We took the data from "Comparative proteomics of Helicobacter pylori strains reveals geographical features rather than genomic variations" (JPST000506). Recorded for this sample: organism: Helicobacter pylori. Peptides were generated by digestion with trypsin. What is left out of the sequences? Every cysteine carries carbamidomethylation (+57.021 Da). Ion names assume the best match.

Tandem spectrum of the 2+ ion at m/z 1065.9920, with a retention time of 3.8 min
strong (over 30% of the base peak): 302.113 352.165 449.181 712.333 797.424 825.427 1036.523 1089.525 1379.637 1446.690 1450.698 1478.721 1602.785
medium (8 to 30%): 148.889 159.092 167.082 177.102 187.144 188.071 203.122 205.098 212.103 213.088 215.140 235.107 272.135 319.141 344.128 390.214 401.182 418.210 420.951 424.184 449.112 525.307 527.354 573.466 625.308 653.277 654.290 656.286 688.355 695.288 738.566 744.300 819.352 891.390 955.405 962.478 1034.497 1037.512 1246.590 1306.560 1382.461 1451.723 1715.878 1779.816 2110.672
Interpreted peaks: 159.092 is imm W, 205.098 is y1, 272.135 is b2, 344.128 is internal-PDM, 352.165 is y2, 401.182 is internal-VWD, 424.184 is internal-PNPD, 449.181 is y3-18, 653.277 is y4, 654.290 is internal-PNPDMV, 712.333 is b6, 744.300 is internal-PDMVWD, 797.424 is a7, 825.427 is b7, 1036.523 is b9, 1306.560 is y10, 1379.637 is b12, 1478.721 is b13, 1779.816 is b15
Assignment: RDPQTNLPNPDMVWDFW
Estimated confidence: almost certain
Alternative assignments: nothing close
Modified residues: none
Chemical formula: C97H135N25O28S
Calculated mass: 2129.9629 Da
Explained intensity: 49%
Protein: Catalase (katA, Q9ZKX5)
Residues: 151-167
Species: Helicobacter pylori
Peptide ends: one end was not made by the enzyme